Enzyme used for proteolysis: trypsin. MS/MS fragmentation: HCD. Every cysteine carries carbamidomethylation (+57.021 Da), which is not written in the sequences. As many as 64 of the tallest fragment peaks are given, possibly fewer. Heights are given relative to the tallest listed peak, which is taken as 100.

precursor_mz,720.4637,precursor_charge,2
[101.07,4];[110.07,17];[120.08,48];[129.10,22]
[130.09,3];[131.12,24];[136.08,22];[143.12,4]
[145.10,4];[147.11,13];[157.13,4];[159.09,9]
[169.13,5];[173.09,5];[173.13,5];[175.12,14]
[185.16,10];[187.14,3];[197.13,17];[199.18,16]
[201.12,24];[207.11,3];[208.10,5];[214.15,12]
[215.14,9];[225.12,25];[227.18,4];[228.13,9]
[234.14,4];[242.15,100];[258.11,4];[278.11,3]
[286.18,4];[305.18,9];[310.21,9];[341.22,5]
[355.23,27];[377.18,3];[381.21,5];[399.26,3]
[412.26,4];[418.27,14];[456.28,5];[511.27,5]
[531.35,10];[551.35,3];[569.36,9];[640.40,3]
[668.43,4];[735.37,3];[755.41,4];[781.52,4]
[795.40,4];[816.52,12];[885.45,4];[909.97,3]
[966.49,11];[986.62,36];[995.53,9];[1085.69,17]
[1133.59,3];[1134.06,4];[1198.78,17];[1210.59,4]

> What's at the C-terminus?
Lysine (K)

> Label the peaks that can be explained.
{"y1 +K": 147.11, "y2 +S": 234.14, "y3 +A": 305.18, "y4 +L": 418.27, "y5 +L": 531.35, "y8 +TAL": 816.52, "y10 +GI": 986.62, "y11 +V": 1085.69, "y12 +L": 1198.78, "b2 +LQ": 242.15, "b3 +L": 355.23, "y1-H2O": 129.10, "y1-NH3": 130.09, "b2-NH3": 225.12, "a2": 214.15, "int. TA-CO": 145.10, "int. TA": 173.09, "int. IT-CO": 187.14, "int. IT-H2O": 197.13, "int. LL-CO": 199.18, "int. IT": 215.14, "int. LL": 227.18, "int. ITA": 286.18, "int. QLV": 341.22, "int. ITAL": 399.26, "Q immonium": 101.07}

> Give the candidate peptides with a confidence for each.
{"LQLVGITALLLASK": "secure"}